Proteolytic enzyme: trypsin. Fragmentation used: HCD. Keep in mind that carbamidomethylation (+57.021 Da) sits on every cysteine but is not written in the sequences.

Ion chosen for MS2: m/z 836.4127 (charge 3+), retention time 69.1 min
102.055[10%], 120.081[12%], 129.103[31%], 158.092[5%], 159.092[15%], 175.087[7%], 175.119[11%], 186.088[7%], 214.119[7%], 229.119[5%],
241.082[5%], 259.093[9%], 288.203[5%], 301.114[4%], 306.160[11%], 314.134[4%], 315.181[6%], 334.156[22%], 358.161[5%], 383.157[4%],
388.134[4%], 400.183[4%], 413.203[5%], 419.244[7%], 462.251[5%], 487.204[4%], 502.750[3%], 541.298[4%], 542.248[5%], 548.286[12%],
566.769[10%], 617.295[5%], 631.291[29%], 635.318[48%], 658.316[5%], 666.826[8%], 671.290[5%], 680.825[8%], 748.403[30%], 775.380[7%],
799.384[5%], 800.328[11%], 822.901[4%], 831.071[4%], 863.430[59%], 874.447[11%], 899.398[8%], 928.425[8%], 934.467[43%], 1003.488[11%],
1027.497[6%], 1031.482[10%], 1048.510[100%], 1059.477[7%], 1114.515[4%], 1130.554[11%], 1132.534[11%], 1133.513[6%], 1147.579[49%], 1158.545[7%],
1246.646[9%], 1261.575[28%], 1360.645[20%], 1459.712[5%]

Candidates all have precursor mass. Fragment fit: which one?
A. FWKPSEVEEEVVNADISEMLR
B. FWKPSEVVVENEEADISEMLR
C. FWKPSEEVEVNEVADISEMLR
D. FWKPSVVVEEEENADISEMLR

Answer: A
Matches among the b and y ions: 24 for A, 13 for B, 15 for C and 13 for D.

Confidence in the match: 99%
Identified fragments: 102.055 -> immonium E, 120.081 -> immonium F, 158.092 -> y1-NH3, 159.092 -> immonium W, 175.119 -> y1, 186.088 -> int NA, 214.119 -> int VN, 229.119 -> int EV, 241.082 -> int EE-H2O, 259.093 -> int EE, 288.203 -> y2, 301.114 -> int NAD, 306.160 -> a2, 314.134 -> int PSE, 315.181 -> int WK, 334.156 -> b2, 358.161 -> int EVE, 388.134 -> int EEE, 400.183 -> int VNAD, 413.203 -> int PSEV, 419.244 -> y3, 462.251 -> b3, 487.204 -> int EVEE, 541.298 -> b4-H2O, 542.248 -> int PSEVE, 548.286 -> y4, 566.769 -> b9^2, 631.291 -> b10^2, 635.318 -> y5, 671.290 -> int PSEVEE, 680.825 -> b11^2, 748.403 -> y6, 775.380 -> b6, 822.901 -> b14^2, 863.430 -> y7, 874.447 -> b7, 934.467 -> y8, 1003.488 -> b8, 1031.482 -> y9-NH3, 1048.510 -> y9, 1114.515 -> b9-H2O, 1130.554 -> y10-NH3, 1132.534 -> b9, 1147.579 -> y10, 1158.545 -> b20-NH3^2, 1246.646 -> y11, 1261.575 -> b10, 1360.645 -> b11, 1459.712 -> b12